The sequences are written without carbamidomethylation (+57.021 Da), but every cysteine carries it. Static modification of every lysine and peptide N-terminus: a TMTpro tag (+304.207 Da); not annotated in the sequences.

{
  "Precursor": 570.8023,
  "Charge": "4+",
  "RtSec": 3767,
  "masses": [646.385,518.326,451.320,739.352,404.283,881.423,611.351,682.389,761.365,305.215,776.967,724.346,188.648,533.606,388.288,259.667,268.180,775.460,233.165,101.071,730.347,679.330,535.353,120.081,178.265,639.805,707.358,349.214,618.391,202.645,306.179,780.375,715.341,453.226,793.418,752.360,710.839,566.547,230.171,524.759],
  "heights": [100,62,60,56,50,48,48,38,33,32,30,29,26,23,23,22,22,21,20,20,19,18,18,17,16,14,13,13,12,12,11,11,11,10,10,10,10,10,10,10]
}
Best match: VNQIGSVTESLQACK, carrying a calcium ion in place of two protons (+37.947 Da) at an undetermined site [possible]; VNQIGSVTESIQACK + a calcium ion in place of two protons (+37.947 Da) (site open) [possible]
The sequence fits with Ile and with Leu.
Measured neutral mass: 2279.180 Da
Matched peaks, assuming the first:
Q immonium 101.07
tag ion 305.22
y2++ 306.18
b1 404.28
y1 451.32
b2 518.33
precursor-NH3++++ 566.55
y2 611.35
a3 618.39
y8++ 639.81
b3 646.39
y3 682.39
y10-NH3++ 724.35
y11-H2O++ 752.36
y11++ 761.37
y4-NH3 793.42

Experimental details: This one is from Mus musculus. Recorded for this sample: material: heart. Digestion of the proteins employed trypsin. Instrument: Orbitrap Fusion Lumos (fragmentation by HCD).